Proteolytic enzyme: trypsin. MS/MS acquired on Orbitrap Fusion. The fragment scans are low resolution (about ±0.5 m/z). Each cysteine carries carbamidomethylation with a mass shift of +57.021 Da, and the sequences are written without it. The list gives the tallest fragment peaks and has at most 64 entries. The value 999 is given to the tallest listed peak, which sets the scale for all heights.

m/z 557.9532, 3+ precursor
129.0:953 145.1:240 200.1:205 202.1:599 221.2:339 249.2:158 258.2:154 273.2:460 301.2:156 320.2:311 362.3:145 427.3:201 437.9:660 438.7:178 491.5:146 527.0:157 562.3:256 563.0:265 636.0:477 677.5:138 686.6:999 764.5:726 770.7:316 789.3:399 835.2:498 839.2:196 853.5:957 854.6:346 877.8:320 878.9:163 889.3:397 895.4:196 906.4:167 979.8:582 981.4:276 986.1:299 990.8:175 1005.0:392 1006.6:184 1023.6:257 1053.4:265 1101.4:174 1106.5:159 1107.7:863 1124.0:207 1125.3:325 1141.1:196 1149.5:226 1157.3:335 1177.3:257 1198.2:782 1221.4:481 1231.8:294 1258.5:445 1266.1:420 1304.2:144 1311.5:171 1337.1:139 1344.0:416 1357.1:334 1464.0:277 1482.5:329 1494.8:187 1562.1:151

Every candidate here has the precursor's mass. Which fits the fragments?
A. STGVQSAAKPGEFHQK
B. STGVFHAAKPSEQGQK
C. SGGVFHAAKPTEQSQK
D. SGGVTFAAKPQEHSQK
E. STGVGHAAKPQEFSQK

Result: D, SGGVTFAAKPQEHSQK. Count the b and y ions that match: 0 for A, 0 for B, 8 for C, 14 for D and 3 for E.

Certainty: 99%
Peak assignments: 362.3 (y3); 853.5 (y7); 427.3 (y7²⁺); 981.4 (y8); 491.5 (y8²⁺); 527.0 (y9²⁺); 562.3 (y10²⁺); 636.0 (y11²⁺); 686.6 (y12²⁺); 764.5 (y14²⁺); 145.1 (b2); 202.1 (b3); 301.2 (b4); 437.9 (b13³⁺); 129.0 (y1-H2O); 258.2 (y2-NH3); 1106.5 (y10-NH3); 677.5 (y12-H2O²⁺); 854.6 (y7 13C)